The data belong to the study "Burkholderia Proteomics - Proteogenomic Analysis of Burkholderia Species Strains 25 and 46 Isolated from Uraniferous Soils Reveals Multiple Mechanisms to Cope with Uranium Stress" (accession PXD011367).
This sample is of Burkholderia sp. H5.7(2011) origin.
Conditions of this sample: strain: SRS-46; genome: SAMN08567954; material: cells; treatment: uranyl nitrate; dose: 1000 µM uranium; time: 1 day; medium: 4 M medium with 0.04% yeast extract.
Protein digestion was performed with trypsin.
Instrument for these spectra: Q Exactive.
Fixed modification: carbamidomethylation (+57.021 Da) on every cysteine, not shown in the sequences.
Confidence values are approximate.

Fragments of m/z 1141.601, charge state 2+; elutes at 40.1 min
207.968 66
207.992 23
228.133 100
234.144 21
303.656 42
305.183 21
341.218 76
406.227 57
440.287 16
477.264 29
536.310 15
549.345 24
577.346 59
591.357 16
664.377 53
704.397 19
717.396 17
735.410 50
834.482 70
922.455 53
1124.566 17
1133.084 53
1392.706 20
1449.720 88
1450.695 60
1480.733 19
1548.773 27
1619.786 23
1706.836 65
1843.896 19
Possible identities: {"VQIVHSAVGGISESDVNLATASK": "almost certain, 99%"}
PTMs: none
Formula: C97H164N28O35
Calculated monoisotopic mass: 2281.1914 Da
Explained intensity: 53%
Backbone bonds with an ion: 12 of 22
Observed mass: 2281.187 Da
Order not shown by the fragments: V1-Q2, G9-V16, N17-L18, S22-K23
Marked peaks: 228.13 = b2, 341.22 = b3, 834.48 = b8, 577.35 = b5, 406.23 = y4, 664.38 = b6, 1133.08 = prec-NH3++, 735.41 = b7, 477.26 = y5, 305.18 = y3, 234.14 = y2, 704.40 = y7, 717.40 = b7-H2O, 440.29 = b4